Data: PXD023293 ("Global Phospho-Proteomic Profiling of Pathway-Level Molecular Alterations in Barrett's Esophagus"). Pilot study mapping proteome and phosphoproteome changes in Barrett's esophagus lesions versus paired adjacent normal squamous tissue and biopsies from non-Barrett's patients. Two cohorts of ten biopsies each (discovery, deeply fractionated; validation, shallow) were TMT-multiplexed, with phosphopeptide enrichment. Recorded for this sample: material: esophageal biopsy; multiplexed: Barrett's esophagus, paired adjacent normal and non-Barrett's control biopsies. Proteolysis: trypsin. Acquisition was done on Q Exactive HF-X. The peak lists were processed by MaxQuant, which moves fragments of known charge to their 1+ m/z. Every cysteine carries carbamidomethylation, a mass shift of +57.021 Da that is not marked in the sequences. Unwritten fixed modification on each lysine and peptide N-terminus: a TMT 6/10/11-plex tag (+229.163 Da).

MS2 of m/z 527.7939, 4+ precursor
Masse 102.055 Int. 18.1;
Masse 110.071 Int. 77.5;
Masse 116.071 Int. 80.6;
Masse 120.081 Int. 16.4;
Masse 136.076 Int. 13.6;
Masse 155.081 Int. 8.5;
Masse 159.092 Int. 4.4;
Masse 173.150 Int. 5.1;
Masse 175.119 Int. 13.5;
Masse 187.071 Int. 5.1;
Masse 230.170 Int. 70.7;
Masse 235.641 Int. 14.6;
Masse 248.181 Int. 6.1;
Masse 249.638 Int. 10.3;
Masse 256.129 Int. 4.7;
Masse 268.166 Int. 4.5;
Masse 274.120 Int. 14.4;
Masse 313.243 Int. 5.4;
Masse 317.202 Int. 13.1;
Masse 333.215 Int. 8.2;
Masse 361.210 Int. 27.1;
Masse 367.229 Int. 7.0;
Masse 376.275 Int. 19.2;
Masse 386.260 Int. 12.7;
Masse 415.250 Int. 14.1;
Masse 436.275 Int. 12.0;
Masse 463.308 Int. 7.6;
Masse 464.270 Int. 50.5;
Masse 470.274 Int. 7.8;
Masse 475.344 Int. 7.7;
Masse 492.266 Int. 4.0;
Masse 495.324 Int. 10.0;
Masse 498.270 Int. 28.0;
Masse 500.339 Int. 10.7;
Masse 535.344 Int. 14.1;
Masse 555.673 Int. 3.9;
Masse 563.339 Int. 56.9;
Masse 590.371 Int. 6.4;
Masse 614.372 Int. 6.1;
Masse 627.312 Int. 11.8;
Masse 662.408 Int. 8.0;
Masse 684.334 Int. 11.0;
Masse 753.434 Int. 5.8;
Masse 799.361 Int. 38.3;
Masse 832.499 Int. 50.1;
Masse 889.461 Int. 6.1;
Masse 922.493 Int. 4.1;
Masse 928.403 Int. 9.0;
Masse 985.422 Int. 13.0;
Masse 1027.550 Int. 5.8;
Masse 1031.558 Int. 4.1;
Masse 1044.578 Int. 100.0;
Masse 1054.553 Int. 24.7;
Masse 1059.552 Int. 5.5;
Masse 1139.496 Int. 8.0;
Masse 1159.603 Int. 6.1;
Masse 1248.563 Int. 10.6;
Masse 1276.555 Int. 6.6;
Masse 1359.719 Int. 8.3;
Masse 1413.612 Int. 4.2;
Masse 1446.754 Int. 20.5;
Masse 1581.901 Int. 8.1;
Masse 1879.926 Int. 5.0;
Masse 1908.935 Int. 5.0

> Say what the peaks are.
{"y1": 175.119, "y4": 832.499, "y6": 1044.578, "y7": 1159.603, "y9": 1359.719, "y10": 1446.754, "b1": 317.202, "b2": 464.270, "b3": 563.339, "b4": 662.408, "y6-NH3": 1027.550, "a2": 436.275, "a3": 535.344, "internal HK": 495.324, "immonium H": 110.071, "immonium F": 120.081, "immonium Y": 136.076, "whole tag": 230.170}

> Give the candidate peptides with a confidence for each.
1. SFVVSSLDPDHKYR (confidence 99%)

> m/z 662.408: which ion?
m/z 662.408 corresponds to b4, i.e. the first 4 residues (SFVV), charge 1+.

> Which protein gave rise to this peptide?
Tenascin-X (TNXB, P22105), residues 1211 to 1224.